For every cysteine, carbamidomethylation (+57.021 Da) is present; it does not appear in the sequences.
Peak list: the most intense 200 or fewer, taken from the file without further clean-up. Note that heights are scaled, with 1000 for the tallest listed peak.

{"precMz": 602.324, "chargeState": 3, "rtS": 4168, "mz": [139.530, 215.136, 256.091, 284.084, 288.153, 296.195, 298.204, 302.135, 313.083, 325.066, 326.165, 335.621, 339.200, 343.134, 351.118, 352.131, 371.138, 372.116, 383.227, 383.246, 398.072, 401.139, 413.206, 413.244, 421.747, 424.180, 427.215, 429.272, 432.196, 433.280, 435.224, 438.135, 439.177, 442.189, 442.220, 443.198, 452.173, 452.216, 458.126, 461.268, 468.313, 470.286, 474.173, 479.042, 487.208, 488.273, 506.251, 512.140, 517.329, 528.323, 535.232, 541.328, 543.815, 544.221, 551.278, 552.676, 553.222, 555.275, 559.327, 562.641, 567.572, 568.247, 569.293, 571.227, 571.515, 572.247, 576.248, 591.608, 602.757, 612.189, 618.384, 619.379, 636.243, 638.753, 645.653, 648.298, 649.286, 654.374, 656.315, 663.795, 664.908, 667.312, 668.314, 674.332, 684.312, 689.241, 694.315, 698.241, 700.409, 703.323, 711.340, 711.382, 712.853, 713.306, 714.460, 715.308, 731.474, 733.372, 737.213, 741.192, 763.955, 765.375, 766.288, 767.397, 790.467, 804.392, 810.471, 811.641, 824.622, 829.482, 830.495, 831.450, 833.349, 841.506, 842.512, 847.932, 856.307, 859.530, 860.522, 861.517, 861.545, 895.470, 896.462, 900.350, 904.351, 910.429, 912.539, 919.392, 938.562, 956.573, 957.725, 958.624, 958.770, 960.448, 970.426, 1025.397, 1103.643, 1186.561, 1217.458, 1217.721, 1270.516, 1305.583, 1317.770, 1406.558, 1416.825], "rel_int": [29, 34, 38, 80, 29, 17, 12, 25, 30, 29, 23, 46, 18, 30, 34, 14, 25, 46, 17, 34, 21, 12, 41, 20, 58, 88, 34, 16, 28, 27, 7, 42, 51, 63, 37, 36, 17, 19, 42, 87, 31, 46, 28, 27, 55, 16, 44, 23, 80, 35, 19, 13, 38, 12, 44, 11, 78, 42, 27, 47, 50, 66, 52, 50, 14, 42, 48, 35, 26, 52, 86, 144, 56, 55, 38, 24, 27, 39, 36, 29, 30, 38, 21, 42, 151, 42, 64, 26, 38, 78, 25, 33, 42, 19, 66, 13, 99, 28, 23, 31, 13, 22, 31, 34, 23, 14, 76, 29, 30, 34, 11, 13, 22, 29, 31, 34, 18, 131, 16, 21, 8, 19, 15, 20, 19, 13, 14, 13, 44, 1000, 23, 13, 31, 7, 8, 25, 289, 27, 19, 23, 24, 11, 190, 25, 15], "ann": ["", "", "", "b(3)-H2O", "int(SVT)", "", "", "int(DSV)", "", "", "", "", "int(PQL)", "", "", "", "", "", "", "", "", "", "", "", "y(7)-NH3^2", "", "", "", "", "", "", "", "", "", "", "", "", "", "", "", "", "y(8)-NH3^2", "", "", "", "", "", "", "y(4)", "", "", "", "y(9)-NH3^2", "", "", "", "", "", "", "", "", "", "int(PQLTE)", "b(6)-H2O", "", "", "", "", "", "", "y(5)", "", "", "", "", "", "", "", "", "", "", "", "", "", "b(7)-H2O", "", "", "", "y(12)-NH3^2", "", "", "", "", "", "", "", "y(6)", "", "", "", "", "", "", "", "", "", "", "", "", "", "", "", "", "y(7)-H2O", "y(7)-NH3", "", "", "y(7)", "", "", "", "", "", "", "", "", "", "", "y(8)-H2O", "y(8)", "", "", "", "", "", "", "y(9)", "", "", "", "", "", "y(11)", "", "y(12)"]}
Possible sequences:
  EGDSVTLFPQLTEIKK (very likely)
Chemical formula: C81H133N19O27 | Calculated mass: 1803.9618 Da | Bond coverage: 8 of 15 | Precursor neutral mass: 1803.950 Da | Order taken from the database: E1-S4, T6-L7, E13-K16

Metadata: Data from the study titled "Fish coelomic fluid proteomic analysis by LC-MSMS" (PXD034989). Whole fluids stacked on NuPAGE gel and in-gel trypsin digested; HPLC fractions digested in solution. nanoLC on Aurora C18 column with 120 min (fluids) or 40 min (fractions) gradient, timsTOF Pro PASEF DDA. Digestion of the proteins employed trypsin. Data acquired on timsTOF Pro.